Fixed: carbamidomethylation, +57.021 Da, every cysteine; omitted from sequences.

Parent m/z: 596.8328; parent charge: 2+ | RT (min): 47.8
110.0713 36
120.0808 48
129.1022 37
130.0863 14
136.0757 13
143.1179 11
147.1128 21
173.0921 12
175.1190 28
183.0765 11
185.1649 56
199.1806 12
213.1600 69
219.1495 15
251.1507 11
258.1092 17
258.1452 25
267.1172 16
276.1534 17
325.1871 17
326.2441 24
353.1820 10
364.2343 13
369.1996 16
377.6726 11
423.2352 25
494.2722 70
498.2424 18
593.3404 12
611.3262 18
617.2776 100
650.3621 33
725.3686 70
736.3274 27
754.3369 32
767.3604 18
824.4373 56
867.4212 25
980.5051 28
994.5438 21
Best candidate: VLIIHPEDEK 99%
PTMs: none
Formula: C54H89N13O17
Calculated mass: 1191.6499 Da
Mass error: +0.9 ppm
Intensity explained: 49%
Measured neutral mass: 1191.651 Da
Peak annotations:
147.1128,y1
276.1534,y2
617.2776,y5
754.3369,y6
377.6726,y6^2
867.4212,y7
980.5051,y8
213.1600,b2
326.2441,b3
129.1022,y1-H2O
130.0863,y1-NH3
258.1452,y2-H2O
736.3274,y6-H2O
185.1649,a2
251.1507,int(IH)
364.2343,int(IIH)
110.0713,immonium H

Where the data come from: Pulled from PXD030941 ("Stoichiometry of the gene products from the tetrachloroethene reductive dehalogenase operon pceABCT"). Sample from Dehalobacter restrictus. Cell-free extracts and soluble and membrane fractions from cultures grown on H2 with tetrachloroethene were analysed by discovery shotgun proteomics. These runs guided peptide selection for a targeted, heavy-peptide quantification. The protein sample was treated with trypsin for digestion. MS instrument: Orbitrap Exploris 480 | fragmentation: HCD.